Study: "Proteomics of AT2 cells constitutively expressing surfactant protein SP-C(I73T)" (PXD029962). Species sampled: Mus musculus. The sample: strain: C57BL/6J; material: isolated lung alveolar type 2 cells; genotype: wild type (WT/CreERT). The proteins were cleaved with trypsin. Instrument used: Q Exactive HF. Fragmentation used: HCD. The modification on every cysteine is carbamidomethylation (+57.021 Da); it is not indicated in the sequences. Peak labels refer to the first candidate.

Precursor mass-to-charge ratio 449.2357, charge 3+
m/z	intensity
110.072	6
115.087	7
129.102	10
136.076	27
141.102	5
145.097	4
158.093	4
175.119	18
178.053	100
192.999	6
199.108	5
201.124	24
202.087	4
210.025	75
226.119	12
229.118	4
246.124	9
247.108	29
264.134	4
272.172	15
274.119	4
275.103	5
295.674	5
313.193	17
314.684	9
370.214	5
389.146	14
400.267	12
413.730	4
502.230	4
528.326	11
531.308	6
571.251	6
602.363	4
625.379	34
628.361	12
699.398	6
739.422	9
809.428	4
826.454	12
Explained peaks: y1 +R 175.119, y2 +P 272.172, y3 +K 400.267, y4 +Q 528.326, y5 +P 625.379, y5 2+ 313.193, y6 +N 739.422, y6 2+ 370.214, y7 +S 826.454, y7 2+ 413.730, y1-NH3 158.093, y7-NH3 809.428, b2-H2O 274.119, b2-NH3 275.103, b3-H2O 389.146, b4-H2O 502.230, a2 264.134, imm Y 136.076
Proposed sequence: QYDISNPQKPR, 0.99
PTMs: none
Calculated mass: 1344.6786 Da
Error: +4.9 ppm
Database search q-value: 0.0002
Neutral mass: 1344.685 Da